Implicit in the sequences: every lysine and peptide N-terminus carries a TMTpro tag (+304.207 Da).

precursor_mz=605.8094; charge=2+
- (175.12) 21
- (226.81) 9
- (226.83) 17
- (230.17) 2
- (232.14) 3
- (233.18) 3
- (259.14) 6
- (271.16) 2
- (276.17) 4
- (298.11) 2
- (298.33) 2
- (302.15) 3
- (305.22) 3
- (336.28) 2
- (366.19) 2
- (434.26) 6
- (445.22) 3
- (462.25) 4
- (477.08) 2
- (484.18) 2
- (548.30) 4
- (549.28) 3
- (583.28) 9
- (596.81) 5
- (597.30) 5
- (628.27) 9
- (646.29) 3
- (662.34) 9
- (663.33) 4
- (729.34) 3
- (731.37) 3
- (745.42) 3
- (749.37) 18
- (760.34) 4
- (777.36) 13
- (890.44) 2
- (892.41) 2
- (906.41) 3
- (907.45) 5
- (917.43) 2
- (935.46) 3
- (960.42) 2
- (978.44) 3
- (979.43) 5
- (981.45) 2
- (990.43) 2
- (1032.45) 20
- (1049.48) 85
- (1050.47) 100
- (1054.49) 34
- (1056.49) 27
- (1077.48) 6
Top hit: ENNSWTR
Match probability: 0.99
Chemical formula: C45[13C]7H80N14[15N]2O17 | Calculated mass: 1209.6063 Da | Matched intensity: 25% | Bond coverage: 6 of 6 | Specificity: one end was not made by the enzyme
Assignments: 175.12 is y1, 259.14 is y2-NH3, 276.17 is y2, 305.22 is cleaved tag, 434.26 is b1, 445.22 is y3-NH3, 462.25 is y3, 548.30 is b2, 549.28 is y4, 596.81 is prec-H2O^2, 597.30 is prec-NH3^2, 646.29 is y5-NH3, 662.34 is b3, 663.33 is y5, 731.37 is b4-H2O, 749.37 is b4, 760.34 is y6-NH3, 777.36 is y6, 935.46 is b5

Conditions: The protease used was trypsin. Measurements were performed with Orbitrap Fusion Lumos as the instrument.